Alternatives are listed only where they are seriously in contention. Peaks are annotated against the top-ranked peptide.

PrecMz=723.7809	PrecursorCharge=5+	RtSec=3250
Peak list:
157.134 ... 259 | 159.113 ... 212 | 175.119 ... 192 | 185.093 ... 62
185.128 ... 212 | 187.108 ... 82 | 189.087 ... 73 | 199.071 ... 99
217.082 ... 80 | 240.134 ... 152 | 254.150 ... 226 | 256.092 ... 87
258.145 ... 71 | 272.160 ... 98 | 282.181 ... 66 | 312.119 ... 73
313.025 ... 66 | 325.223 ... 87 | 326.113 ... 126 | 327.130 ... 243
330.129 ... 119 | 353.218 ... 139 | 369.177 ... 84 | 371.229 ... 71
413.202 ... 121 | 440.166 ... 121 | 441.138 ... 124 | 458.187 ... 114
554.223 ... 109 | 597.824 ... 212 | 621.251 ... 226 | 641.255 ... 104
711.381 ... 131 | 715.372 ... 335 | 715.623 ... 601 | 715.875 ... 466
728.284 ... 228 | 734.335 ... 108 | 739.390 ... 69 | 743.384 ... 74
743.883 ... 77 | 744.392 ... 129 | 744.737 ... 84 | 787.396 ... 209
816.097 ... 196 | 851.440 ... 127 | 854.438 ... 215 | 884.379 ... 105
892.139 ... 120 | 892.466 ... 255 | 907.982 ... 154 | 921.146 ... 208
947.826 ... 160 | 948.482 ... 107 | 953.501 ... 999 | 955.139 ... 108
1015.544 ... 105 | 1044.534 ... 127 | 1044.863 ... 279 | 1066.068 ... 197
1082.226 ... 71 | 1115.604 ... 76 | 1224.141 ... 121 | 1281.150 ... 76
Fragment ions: y25(3+) (953.501); y28(3+)+i (1044.863); a2 (157.134); y23(3+)+i (892.466); b3-H2O (254.150); y22(3+) (854.438); internal-SV-CO (159.113); b2 (185.128); y10(2+) (597.824); y13(2+) (787.396); y24(3+) (921.146); y18(2+) (1066.068); y21(3+) (816.097); y1 (175.119); y15(2+) (907.982); internal-ASV-H2O (240.134); b4-H2O (353.218); y12(2+)+i (744.392); y14(2+) (851.440); y28(3+) (1044.534); internal-PSLD (413.202); y23(3+) (892.139); y17(2+) (1015.544); internal-SE-H2O (199.071); b3 (272.160); internal-SV (187.108); internal-SE (217.082); y12(2+) (743.883); y19(2+) (1115.604); y22(2+) (1281.150); internal-TS (189.087); internal-ASV (258.145); b4 (371.229); y29(3+) (1082.226); internal-PS (185.093)
Top hit: LASVLGSEPSLDSEVTSKLKSYEFRGSPFQVTR - confident
Formula: C160H256N42O53; Calculated monoisotopic mass: 3613.8628 Da; Precursor error: +1.5 ppm; Share of listed intensity explained: 57%; Protein: Dipeptidyl peptidase 3 (DPP3, Q9NY33); Residues: 216-248; Protein's organism: Homo sapiens; Observed mass: 3613.868 Da; Order not shown by the fragments: L1-A2, G6-E8, S13-E14, S17-K18, Y22-E23, F24-T32

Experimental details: This sample is of Homo sapiens origin. The peptides come from proteins digested with trypsin. The technique used to fragment the peptides was HCD.